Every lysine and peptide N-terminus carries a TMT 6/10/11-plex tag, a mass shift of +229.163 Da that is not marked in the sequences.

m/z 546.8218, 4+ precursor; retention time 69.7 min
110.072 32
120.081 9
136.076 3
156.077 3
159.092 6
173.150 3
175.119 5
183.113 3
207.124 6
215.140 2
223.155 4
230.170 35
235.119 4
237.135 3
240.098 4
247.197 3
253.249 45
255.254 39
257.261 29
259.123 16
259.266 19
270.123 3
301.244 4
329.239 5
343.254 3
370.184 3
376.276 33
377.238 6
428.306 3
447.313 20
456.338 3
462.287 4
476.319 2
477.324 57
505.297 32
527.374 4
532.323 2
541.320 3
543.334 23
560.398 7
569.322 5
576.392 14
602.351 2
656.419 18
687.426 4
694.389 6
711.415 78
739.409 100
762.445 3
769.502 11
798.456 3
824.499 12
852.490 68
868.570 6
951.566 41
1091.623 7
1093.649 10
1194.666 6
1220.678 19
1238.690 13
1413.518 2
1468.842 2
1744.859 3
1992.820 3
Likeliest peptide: FQPHLVWTLEQVTK
Reliability: 99%
Formula: C98[13C]8H164N22[15N]2O25; Theoretical neutral mass: 2183.2509 Da; Precursor error: +3.3 ppm; Matched intensity: 62%; Backbone bonds with an ion: 11 of 13; Protein match: Sulfurtransferase (KIW84_010268, A0A9D4YKE6); Residues: 240-253; Precursor neutral mass: 2183.258 Da
Peak labels: immonium H (110.072), immonium F (120.081), immonium W (159.092), int. PH-CO (207.124), int. TL (215.140), intact tag (230.170), int. PH (235.119), y1 (376.276), b1 (377.238), y2 (477.324), b2 (505.297), b7++ (569.322), y3 (576.392), b3 (602.351), y4-NH3 (687.426), a4 (711.415), b4 (739.409), a5 (824.499), b5 (852.490), b6 (951.566), b8-H2O (1220.678), b8 (1238.690)

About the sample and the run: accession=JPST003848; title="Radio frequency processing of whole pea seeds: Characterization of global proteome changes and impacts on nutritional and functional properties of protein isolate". The sample under study is from Lathyrus oleraceus subsp. oleraceus. Yellow pea seeds were treated with radio frequency processing and the protein isolate was analysed by TMT-labelled global proteomics. Runs are fractions of two TMT plexes; the mixed conditions are labelled within each run. Sample conditions: material: seed protein isolate. Protein cleavage by trypsin. Mass spectrometer used: Q Exactive.